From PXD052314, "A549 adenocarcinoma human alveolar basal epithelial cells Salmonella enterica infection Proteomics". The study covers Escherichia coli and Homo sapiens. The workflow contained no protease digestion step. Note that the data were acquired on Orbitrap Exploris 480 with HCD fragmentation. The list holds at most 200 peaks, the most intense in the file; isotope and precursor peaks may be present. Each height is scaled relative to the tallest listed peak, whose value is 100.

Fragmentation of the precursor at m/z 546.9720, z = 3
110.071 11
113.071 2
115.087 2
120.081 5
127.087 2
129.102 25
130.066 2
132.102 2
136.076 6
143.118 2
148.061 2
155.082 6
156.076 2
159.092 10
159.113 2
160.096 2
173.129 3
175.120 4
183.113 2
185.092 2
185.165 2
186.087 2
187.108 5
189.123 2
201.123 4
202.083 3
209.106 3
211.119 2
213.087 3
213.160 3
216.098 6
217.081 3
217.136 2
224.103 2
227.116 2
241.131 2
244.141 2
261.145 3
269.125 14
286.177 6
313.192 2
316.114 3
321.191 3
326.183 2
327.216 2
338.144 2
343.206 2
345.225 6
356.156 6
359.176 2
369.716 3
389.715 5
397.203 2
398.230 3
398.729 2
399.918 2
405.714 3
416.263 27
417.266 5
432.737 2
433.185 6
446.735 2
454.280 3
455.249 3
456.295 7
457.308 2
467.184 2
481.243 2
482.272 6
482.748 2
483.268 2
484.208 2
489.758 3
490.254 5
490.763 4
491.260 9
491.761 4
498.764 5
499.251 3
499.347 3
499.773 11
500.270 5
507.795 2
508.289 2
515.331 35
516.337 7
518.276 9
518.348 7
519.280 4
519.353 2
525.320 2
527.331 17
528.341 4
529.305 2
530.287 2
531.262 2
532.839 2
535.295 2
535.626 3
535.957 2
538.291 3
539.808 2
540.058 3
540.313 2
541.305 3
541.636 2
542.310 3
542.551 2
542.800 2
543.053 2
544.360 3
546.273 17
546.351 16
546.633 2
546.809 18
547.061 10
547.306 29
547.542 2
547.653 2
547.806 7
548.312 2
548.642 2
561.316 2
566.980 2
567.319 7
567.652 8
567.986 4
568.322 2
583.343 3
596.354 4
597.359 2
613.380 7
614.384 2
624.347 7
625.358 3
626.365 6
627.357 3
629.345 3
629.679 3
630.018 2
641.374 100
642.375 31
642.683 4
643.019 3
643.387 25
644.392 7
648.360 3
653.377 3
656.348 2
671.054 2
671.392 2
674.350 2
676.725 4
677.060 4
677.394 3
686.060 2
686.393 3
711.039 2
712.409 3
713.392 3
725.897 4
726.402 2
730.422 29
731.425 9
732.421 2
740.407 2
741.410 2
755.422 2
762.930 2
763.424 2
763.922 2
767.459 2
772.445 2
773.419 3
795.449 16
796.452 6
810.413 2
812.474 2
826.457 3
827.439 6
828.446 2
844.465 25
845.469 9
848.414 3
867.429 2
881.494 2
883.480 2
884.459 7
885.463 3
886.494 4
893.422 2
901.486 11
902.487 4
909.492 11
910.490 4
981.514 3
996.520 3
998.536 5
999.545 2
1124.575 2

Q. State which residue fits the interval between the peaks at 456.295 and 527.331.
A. A residue mass of 71.037, that of alanine (A), matches the observed gap of 71.036.

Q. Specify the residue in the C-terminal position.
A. A (alanine).

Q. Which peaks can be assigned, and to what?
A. 127.087 [internal-PG-CO] | 155.082 [internal-PG] | 185.165 [internal-VL-CO] | 186.087 [internal-AN] | 189.123 [y2+] | 202.083 [internal-NS] | 213.160 [internal-VL] | 216.098 [internal-SQ] | 227.116 [b2-NH3+] | 244.141 [b2+] | 269.125 [internal-NPG] | 321.191 [b6++] | 326.183 [b3-NH3+] | 327.216 [y3-H2O+] | 343.206 [b3+] | 345.225 [y3+] | 356.156 [internal-PGNS] | 369.716 [b7++] | 389.715 [b8-NH3++] | 398.230 [b8++] | 398.729 [b8++ isotope] | 416.263 [y4+] | 417.266 [y4+ isotope] | 446.735 [b9-NH3++] | 455.249 [b9++] | 456.295 [b4+] | 489.758 [b10-H2O++] | 490.254 [b10-NH3++] | 490.763 [y10-H2O++] | 491.260 [y10-NH3++] | 491.761 [y10-NH3++ isotope] | 498.764 [b10++] | 499.773 [y10++] | 500.270 [y10++ isotope] | 515.331 [y5+] | 516.337 [y5+ isotope] | 527.331 [b5+] | 613.380 [a6+] | 614.384 [a6+ isotope] | 624.347 [b6-NH3+] | 626.365 [y6-NH3+] | 641.374 [b6+] | 642.375 [b6+ isotope] | 643.387 [y6+] | 644.392 [y6+ isotope] | 712.409 [y7-H2O+] | 713.392 [y7-NH3+] | 725.897 [b14++] | 726.402 [b14++ isotope] | 730.422 [y7+] | 731.425 [y7+ isotope] | 795.449 [b8+] | 796.452 [b8+ isotope] | 826.457 [y8-H2O+] | 827.439 [y8-NH3+] | 828.446 [y8-NH3+ isotope] | 844.465 [y8+] | 845.469 [y8+ isotope] | 881.494 [a9+] | 883.480 [y9-H2O+] | 884.459 [y9-NH3+] | 885.463 [y9-NH3+ isotope] | 901.486 [y9+] | 902.487 [y9+ isotope] | 909.492 [b9+] | 910.490 [b9+ isotope] | 981.514 [y10-NH3+] | 996.520 [b10+] | 998.536 [y10+] | 999.545 [y10+ isotope] | 1124.575 [b11+]

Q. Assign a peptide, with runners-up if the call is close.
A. SRVLANPGNSQVARVA (very high)

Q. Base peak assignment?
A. The signal at m/z 641.374 corresponds to b6+, namely the first 6 residues (SRVLAN), charge 1+.

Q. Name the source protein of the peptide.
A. Importin subunit beta-1 (KPNB1, Q14974, Homo sapiens), residues 41 to 56.